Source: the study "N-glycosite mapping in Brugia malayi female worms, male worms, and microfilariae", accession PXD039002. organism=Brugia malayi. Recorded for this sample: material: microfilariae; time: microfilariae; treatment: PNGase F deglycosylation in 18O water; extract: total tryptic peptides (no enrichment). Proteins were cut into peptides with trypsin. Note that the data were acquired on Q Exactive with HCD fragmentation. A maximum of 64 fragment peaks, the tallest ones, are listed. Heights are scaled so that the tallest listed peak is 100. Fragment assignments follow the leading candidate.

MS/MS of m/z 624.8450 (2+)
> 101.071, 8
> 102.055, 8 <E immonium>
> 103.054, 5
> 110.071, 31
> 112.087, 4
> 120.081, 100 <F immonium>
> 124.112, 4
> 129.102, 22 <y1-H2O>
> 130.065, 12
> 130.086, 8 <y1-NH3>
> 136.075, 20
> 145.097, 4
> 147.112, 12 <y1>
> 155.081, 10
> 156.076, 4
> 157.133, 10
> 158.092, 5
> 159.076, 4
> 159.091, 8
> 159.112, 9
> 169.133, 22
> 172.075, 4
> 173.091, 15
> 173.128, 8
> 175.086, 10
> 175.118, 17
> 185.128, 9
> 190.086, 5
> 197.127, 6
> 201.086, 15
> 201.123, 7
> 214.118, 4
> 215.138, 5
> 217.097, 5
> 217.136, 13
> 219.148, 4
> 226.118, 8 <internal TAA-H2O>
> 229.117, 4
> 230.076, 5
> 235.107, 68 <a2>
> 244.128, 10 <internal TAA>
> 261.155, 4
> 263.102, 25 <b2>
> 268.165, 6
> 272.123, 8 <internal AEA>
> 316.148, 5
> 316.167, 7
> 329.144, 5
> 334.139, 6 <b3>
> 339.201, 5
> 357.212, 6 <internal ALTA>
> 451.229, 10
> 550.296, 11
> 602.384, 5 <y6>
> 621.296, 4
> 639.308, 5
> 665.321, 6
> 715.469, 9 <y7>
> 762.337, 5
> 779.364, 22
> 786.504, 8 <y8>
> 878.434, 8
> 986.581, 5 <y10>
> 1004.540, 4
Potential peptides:
#1 DFAEALTAALVK (prob. 99%)
Formula: C57H93N13O18 | Calculated mass: 1247.6762 Da | Error: -0.6 ppm | Share of listed intensity explained: 43% | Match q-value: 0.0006 | Source protein: Dolichyl-diphosphooligosaccharide--protein glycosyltransferase subunit 2 (bma-ostd-1, A0A0H5SK22) | Protein positions: 146-157 | Organism: Brugia malayi | Order not shown by the fragments: D1-F2, T7-V11